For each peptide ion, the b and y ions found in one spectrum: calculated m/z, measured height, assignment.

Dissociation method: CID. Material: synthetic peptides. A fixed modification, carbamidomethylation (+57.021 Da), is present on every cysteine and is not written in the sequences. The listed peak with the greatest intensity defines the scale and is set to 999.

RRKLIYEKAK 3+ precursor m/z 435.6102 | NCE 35
147.11	64	y1
218.15	52	y2
221.16	14	b3^2+
277.70	11	b4^2+
313.21	58	b2
334.24	21	b5^2+
346.24	46	y3
441.30	26	b3
475.29	77	y4
480.29	260	b7^2+
496.81	33	y8^2+
544.34	736	b8^2+
554.39	23	b4
574.86	25	y9^2+
579.86	999	b9^2+
638.35	25	y5
751.43	14	y6
830.54	7	b6
864.52	3	y7
959.58	5	b7
992.61	2	y8

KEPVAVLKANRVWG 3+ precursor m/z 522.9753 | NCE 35
178.10	1	b3^2+
258.14	36	b2
259.15	8	y4^2+
262.12	38	y2
263.16	9	b5^2+
316.17	5	y5^2+
351.69	17	y6^2+
355.20	8	b3
361.19	19	y3
369.23	8	b7^2+
415.74	54	y7^2+
433.28	12	b8^2+
454.27	11	b4
468.80	25	b9^2+
472.28	56	y8^2+
517.29	203	y4
521.81	1	y9^2+
525.30	7	b5
557.33	72	y10^2+
606.86	16	y11^2+
624.37	68	b6
631.33	62	y5
653.40	54	b12^2+
655.39	999	y12^2+
702.37	229	y6
719.91	404	y13^2+
737.46	73	b7
746.44	10	b13^2+
830.46	87	y7
865.55	10	b8
943.55	31	y8
1042.62	7	y9
1050.63	3	b10
1113.65	3	y10
1212.72	1	y11

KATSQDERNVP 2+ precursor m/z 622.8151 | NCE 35
200.14	7	b2
215.14	6	y2
301.19	11	b3
316.16	7	b6^2+
329.18	6	y3
365.18	7	y6^2+
388.22	14	b4
429.21	8	y7^2+
458.73	31	b8^2+
472.73	90	y8^2+
485.28	90	y4
515.75	434	b9^2+
516.28	434	b5
523.25	57	y9^2+
558.77	135	y10^2+
565.28	539	b10^2+
614.33	999	y5
631.30	94	b6
729.35	83	y6
760.35	18	b7
857.41	49	y7
916.45	13	b8
944.44	65	y8
1030.49	11	b9
1045.49	49	y9
1116.53	104	y10
1129.56	9	b10

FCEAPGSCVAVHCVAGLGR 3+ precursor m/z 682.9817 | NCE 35
232.14	4	y2
237.15	1	y5^2+
308.11	113	b2
345.22	2	y3
366.69	1	y7^2+
402.25	11	y4
435.22	8	y8^2+
437.15	53	b3
473.28	11	y5
484.76	3	y9^2+
508.19	109	b4
520.28	7	y10^2+
572.35	9	y6
605.24	7	b5
649.83	15	y12^2+
658.28	7	b12^2+
662.26	4	b6
693.34	10	y13^2+
721.85	26	y14^2+
732.38	14	y7
738.30	1	b13^2+
749.29	4	b7
770.38	999	y15^2+
787.83	4	b14^2+
805.90	285	y16^2+
823.35	3	b15^2+
851.86	4	b16^2+
869.44	27	y8
870.42	581	y17^2+
908.40	4	b17^2+
909.32	6	b8
936.91	2	b18^2+
950.43	22	y18^2+
968.51	8	y9
1008.39	5	b9
1039.55	8	y10
1079.43	2	b10
1138.61	5	y11
1178.50	2	b11
1298.65	1	y12
1442.70	1	y14
1475.59	1	b13

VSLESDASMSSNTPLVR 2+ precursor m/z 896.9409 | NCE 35
274.19	15	y2
300.19	8	b3
387.27	104	y3
429.23	91	b4
437.24	39	y8^2+
484.32	832	y4
502.76	15	y9^2+
516.27	44	b5
546.28	36	y10^2+
585.37	550	y5
631.29	134	b6
639.31	54	y12^2+
699.41	245	y6
702.33	253	b7
747.35	91	y14^2+
786.45	637	y7
789.36	175	b8
803.89	236	y15^2+
847.41	303	y16^2+
873.48	999	y8
920.40	150	b9
1004.52	536	y9
1007.43	140	b10
1091.55	661	y10
1094.47	137	b11
1162.59	330	y11
1208.51	201	b12
1277.62	252	y12
1309.56	612	b13
1364.65	256	y13
1406.61	154	b14
1493.69	64	y14
1519.69	46	b15
1618.76	282	b16

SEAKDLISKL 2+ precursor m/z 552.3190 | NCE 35
217.08	159	b2
260.20	120	y2
266.12	3	b5^2+
287.20	5	y5^2+
288.12	54	b3
347.23	235	y3
408.76	40	y7^2+
416.21	37	b4
422.72	11	b8^2+
444.28	999	y8^2+
460.31	111	y4
486.77	451	b9^2+
531.24	179	b5
573.40	148	y5
644.33	139	b6
688.42	218	y6
757.41	673	b7
816.52	132	y7
844.44	314	b8
887.56	250	y8
972.54	63	b9
1016.60	6	y9

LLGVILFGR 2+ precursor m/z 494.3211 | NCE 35
175.12	27	y1
227.18	278	b2
232.14	101	y2
284.20	98	b3
303.19	5	y5^2+
352.73	4	y6^2+
379.21	333	y3
381.24	26	y7^2+
383.27	579	b4
437.78	72	y8^2+
492.29	4	y4
605.38	999	y5
609.43	229	b6
704.45	53	y6
756.50	85	b7
761.47	976	y7
813.52	17	b8
874.55	27	y8

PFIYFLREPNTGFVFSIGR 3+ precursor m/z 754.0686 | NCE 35
232.14	18	y2
245.13	294	b2
290.17	4	y5^2+
339.70	4	y6^2+
345.22	36	y3
358.21	258	b3
413.23	14	y7^2+
432.26	129	y4
469.27	43	b7^2+
492.27	13	y9^2+
521.28	117	b4
533.79	55	b8^2+
549.29	6	y10^2+
579.32	531	y5
582.32	40	b9^2+
597.82	288	y11^2+
639.34	117	b10^2+
662.34	46	y12^2+
668.34	186	b5
678.39	327	y6
689.86	98	b11^2+
718.37	134	b12^2+
740.39	420	y13^2+
781.43	103	b6
791.91	234	b13^2+
796.93	605	y14^2+
825.46	155	y7
841.44	275	b14^2+
870.47	999	y15^2+
882.48	241	y8
914.97	72	b15^2+
937.53	124	b7
983.53	98	y9
1043.54	15	b18^2+
1066.57	230	b8
1082.07	342	y18^2+
1097.57	23	y10
1163.62	5	b9
1194.63	47	y11
1277.67	21	b10
1323.67	22	y12
1378.72	6	b11
1435.74	14	b12
1582.81	8	b13
1828.94	1	b15